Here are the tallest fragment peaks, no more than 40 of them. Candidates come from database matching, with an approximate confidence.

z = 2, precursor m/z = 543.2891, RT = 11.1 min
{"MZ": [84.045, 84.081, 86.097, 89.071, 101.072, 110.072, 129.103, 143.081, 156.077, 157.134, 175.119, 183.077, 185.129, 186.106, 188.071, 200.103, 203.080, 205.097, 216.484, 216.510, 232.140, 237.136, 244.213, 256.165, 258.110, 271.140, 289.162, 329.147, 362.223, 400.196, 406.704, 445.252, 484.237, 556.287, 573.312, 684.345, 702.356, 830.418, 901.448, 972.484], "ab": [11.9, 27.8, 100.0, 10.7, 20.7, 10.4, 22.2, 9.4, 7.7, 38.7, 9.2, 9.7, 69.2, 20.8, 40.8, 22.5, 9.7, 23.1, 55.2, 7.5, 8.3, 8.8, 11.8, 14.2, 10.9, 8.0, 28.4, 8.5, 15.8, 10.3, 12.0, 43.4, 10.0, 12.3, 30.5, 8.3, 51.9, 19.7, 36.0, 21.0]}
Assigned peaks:
y1 +R 175.119
y2 +G 232.140
y3 +G 289.162
y5 +GV 445.252
y6 +Q 573.312
y7 +E 702.356
y8 +Q 830.418
y9 +A 901.448
y10 +A 972.484
b2 +IA 185.129
b3 +A 256.165
y6-NH3 556.287
y7-H2O 684.345
y8-H2O++ 406.704
a2 157.134
internal AA 143.081
internal AQ 200.103
internal QE 258.110
internal AAQ 271.140
internal AQE 329.147
immonium E-H2O 84.045
immonium L/I 86.097
immonium Q 101.072
Hits:
- IAAQEQGVGGR (99%)
Modified residues: none
Bonds covered: 9 of 10
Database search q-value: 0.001
Protein match: Pupal cuticle protein Edg-78E (HERILL_LOCUS13170, A0A7R8V158)

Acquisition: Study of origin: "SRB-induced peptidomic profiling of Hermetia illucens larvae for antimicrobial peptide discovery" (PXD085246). Taxon: Hermetia illucens. Experimental condition: material: whole larvae; time: fifth-instar larvae, 24 h after challenge; treatment: untreated control; extract: 8 M urea lysate, ultrafiltration filtrate (peptides). These are peptides measured without any protease digest. The measurements used Q Exactive HF-X as the mass spectrometer and HCD for fragmentation.